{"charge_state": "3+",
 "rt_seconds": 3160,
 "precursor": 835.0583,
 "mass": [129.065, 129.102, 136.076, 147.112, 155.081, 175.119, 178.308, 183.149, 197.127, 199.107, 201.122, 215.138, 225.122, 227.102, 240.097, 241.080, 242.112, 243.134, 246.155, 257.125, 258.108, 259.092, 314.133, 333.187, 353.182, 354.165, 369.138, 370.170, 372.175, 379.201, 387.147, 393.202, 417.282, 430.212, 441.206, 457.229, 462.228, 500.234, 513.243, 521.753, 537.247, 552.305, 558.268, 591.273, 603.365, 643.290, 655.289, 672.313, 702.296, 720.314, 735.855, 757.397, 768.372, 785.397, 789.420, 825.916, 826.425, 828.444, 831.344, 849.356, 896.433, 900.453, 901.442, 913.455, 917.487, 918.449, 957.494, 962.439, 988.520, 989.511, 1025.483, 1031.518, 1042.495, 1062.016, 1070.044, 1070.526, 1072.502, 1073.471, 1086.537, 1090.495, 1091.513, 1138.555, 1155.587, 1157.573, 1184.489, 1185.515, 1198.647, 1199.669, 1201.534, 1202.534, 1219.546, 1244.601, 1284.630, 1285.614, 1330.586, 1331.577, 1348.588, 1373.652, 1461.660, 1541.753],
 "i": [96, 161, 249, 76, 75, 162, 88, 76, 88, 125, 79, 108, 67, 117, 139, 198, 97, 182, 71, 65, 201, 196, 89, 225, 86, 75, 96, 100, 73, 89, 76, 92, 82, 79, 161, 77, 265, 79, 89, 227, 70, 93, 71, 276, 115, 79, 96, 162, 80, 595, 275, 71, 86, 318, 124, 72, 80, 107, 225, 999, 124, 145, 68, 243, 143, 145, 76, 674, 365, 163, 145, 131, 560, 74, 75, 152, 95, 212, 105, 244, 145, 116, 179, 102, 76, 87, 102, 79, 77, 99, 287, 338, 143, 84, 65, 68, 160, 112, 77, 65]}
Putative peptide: (+42.01)-KMQQNIQELEEQLEEEESAR
ID confidence: possible
Other candidates: none
Measured neutral mass: 2502.153 Da
Interpreted peaks: 849.356 (y7), 962.439 (y8), 720.314 (y6), 1042.495 (b8), 785.397 (b6), 1219.546 (y10), 591.273 (y5), 462.228 (y4), 1090.495 (y9), 913.455 (b7), 521.753 (b8++), 831.344 (y7-H2O), 333.187 (y3), 1073.471 (y9-NH3), 258.108 (internal-QE), 241.080 (internal-EE-H2O), 259.092 (internal-EE), 243.134 (internal-EL), 1155.587 (b9), 672.313 (b5), 175.119 (y1), 1348.588 (y11), 1025.483 (b8-NH3), 1284.630 (b10), 240.097 (internal-QE-H2O), 896.433 (b7-NH3), 1138.555 (b9-NH3), 215.138 (internal-EL-CO), 1202.534 (y10-H2O isotope), 655.289 (b5-NH3), 1072.502 (y9-H2O), 393.202 (b6++), 513.243 (b8-NH3++), 768.372 (b6-NH3), 702.296 (y6-H2O), 500.234 (internal-QELE), 430.212 (b3), 1201.534 (y10-H2O), 457.229 (b7++), 1461.660 (y12), 354.165 (internal-ELE-H2O), 372.175 (internal-ELE), 757.397 (a6), 246.155 (y2), 558.268 (b4), 537.247 (y9-NH3++), 225.122 (internal-EL-H2O), 257.125 (internal-QQ), 1330.586 (y11-H2O)

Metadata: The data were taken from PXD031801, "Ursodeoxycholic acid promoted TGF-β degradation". Biological source: Mus musculus. The protease used was trypsin. Spectra were acquired by HCD fragmentation; the instrument was Orbitrap Fusion Lumos.